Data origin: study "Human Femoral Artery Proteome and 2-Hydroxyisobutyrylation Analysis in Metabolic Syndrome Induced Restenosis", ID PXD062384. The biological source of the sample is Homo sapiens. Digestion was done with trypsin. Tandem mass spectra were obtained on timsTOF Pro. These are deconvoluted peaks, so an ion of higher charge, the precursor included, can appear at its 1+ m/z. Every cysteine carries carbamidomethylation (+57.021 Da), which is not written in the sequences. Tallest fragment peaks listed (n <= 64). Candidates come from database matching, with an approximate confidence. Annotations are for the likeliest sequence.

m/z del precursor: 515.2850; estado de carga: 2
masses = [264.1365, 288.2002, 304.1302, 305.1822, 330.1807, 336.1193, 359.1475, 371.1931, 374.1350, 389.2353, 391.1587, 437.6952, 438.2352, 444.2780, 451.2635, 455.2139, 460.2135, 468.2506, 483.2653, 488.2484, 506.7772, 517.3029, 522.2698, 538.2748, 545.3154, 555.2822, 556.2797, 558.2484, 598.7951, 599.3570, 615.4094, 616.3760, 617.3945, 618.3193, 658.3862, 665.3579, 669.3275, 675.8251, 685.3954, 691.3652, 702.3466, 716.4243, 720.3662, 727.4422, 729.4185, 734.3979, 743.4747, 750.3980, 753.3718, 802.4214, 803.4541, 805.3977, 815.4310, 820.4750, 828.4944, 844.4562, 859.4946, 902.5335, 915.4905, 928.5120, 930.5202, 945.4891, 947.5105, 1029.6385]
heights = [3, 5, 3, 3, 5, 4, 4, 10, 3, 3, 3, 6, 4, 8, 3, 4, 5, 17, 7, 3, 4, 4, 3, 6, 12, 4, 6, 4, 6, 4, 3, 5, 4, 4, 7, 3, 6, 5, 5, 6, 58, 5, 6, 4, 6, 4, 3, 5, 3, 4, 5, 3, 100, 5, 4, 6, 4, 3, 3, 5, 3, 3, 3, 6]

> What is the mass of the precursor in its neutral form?
1028.555 Da [(m/z − 1.00728) × 2].

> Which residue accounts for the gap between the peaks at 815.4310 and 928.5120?
Peak-to-peak difference 113.0810; matches leucine or isoleucine (L/I), residue mass 113.0841.

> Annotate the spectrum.
305.1822 → y3
468.2506 → y4
506.7772 → prec-NH3 2+
555.2822 → y5
702.3466 → y6
815.4310 → y7
928.5120 → y8

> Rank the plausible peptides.
TILFSYGTK 0.99

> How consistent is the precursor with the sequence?
Calc. m/z 515.2844, error +1.2 ppm.